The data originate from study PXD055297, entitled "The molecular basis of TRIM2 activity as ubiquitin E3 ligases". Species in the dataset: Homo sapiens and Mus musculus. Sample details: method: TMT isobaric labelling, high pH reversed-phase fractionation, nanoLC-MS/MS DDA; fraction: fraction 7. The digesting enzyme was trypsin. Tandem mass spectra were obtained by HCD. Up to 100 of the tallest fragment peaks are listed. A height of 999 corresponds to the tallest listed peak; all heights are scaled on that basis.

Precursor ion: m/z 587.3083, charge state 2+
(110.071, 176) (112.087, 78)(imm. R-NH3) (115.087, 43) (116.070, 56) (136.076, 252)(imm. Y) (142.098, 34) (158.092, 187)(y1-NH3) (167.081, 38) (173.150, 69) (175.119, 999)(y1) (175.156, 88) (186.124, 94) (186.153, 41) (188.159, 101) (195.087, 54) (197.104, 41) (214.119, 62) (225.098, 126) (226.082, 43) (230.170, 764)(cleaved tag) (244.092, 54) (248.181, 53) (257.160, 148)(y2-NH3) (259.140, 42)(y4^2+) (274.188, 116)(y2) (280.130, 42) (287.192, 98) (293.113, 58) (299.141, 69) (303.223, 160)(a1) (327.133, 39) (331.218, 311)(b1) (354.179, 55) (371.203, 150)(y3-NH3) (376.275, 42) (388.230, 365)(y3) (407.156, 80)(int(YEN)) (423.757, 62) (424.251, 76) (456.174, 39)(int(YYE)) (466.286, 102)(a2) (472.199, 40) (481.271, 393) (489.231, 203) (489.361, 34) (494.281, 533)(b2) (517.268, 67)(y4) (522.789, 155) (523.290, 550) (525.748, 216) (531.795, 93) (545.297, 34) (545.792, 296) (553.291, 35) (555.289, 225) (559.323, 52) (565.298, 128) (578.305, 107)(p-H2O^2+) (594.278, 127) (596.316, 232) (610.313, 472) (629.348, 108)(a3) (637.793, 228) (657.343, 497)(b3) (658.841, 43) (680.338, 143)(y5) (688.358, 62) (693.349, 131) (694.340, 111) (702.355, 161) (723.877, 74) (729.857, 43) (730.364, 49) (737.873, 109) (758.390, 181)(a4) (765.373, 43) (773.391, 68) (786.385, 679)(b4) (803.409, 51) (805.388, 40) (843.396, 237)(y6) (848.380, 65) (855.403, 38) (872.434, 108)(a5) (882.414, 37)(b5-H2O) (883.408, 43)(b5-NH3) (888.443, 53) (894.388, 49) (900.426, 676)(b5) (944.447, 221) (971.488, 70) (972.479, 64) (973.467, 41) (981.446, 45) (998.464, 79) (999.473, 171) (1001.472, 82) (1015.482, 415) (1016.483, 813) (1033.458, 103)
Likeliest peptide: (tmt)-TYYENVR 99%
Modified residues: a TMT 6/10/11-plex tag on the N-terminus; Bond coverage: 6 of 6; Protein: Msx2-interacting protein (Spen, Q62504); Protein's organism: Mus musculus; Observed mass: 1172.602 Da; Residues whose order the peaks leave open: none